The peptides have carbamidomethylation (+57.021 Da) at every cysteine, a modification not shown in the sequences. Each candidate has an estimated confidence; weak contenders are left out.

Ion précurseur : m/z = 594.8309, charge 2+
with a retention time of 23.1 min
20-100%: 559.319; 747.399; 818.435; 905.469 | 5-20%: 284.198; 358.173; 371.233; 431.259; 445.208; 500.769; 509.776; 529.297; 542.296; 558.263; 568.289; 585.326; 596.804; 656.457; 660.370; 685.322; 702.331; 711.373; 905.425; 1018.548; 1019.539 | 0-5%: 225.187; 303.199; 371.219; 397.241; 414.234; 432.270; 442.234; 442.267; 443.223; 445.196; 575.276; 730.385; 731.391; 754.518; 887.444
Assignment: GLISASTQQVGK (secure)
Mods: none
Chemical formula: C50H89N15O18
Calculated mass: 1187.6510 Da
Error: -3.2 ppm
Matched intensity: 73%
Bonds covered: 8 of 11
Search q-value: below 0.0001
Protein match: Methyl-accepting chemotaxis protein (CCNA_02364, A0A0H3CBW6)
Assigned peaks: 284.198 = b_3 | 303.199 = y_3 | 358.173 = int(TQQ) | 371.233 = b_4 | 414.234 = y_4-NH3 | 431.259 = y_4 | 442.267 = b_5 | 500.769 = y_10-H2O^2 | 509.776 = y_10^2 | 529.297 = b_6 | 542.296 = y_5-NH3 | 559.319 = y_5 | 660.370 = y_6 | 730.385 = y_7-NH3 | 747.399 = y_7 | 818.435 = y_8 | 887.444 = y_9-H2O | 905.469 = y_9 | 1018.548 = y_10

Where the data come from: The material is from Caulobacter vibrioides NA1000. Experimental condition: strain: NA1000; medium: PYE. Digest: trypsin. Instrument of acquisition: timsTOF Pro.